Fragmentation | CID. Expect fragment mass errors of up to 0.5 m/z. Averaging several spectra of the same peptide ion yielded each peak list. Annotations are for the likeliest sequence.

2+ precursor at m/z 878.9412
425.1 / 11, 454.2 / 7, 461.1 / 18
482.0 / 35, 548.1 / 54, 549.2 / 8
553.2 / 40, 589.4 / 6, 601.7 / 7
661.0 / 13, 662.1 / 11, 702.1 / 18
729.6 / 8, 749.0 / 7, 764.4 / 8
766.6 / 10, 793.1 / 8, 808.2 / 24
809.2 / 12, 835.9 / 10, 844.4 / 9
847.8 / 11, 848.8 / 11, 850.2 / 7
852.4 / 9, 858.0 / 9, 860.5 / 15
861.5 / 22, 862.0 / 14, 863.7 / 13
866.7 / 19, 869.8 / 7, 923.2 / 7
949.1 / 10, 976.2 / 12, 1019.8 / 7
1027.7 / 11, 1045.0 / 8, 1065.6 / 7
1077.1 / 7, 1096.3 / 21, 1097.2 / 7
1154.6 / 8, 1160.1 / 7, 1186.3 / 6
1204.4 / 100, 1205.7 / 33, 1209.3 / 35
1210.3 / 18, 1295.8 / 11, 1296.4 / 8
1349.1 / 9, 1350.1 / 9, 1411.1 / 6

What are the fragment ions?
548.1 → y5
808.2 → y7 +FI
1204.4 → y11
702.1 → y14++ +AGA
766.6 → y15++ +E
425.1 → b4
482.0 → b5 +G
553.2 → b6 +A
1096.3 → b11
1209.3 → b12 +I
1296.4 → b13 +S
1186.3 → y11-H2O
461.1 → y4 or y8++
869.8 → precursor-H2O++
549.2 → y5 isotope
809.2 → y7 isotope
1097.2 → b11 isotope
1210.3 → b12 isotope

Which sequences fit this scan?
Q(-17.03)IEAGAPADLFISADQK (confidence 99%)

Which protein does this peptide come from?
Molybdate-binding protein ModA (modA, P37329), residues 69 to 85.

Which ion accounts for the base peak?
m/z 1204.4 = y11; the last 11 residues (PADLFISADQK), charge 1+.